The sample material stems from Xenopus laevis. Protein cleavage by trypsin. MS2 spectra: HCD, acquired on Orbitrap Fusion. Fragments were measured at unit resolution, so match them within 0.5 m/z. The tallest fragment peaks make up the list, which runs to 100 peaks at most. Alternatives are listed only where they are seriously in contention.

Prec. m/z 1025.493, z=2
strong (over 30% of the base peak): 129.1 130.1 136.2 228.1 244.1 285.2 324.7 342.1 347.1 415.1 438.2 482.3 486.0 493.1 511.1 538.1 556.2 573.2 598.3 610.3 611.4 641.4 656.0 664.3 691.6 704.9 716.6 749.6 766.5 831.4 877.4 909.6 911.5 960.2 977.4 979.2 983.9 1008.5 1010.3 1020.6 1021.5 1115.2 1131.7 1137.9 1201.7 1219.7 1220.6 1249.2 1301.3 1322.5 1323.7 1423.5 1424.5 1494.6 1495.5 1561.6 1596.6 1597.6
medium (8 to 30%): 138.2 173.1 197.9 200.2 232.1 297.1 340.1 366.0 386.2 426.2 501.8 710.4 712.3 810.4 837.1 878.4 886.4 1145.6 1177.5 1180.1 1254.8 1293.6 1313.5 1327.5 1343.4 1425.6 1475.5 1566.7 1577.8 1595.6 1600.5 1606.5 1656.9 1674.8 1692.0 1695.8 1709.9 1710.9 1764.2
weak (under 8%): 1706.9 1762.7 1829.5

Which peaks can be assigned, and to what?
347.1 is y3 +TVK | 1020.6 is y9 | 1219.7 is y11 +AQ | 1322.5 is y12 +C | 1423.5 is y13 +T | 712.3 is y13++ | 1494.6 is y14 +A | 1595.6 is y15 +T | 228.1 is b3 +GGI | 342.1 is b4 +N | 556.2 is b6 +LT | 831.4 is b9 +ATC | 129.1 is y1-H2O | 438.2 is b5-NH3 | 710.4 is b8-H2O | 200.2 is a3 | 610.3 is b7-NH3 or y11++ | 1021.5 is y9 iso1 | 1220.6 is y11 iso1 | 1495.5 is y14 iso1

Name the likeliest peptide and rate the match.
GGINLTATCAQSELDNDTVK
Probability correct: 0.99

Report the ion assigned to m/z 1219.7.
Peak at m/z 1219.7, assigned y11: the last 11 residues (AQSELDNDTVK), charge 1+.

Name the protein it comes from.
Developmentally-regulated GTP-binding protein 1 (drg1, P43690), residues 187 to 206; it is shared, with other genes numbering 1.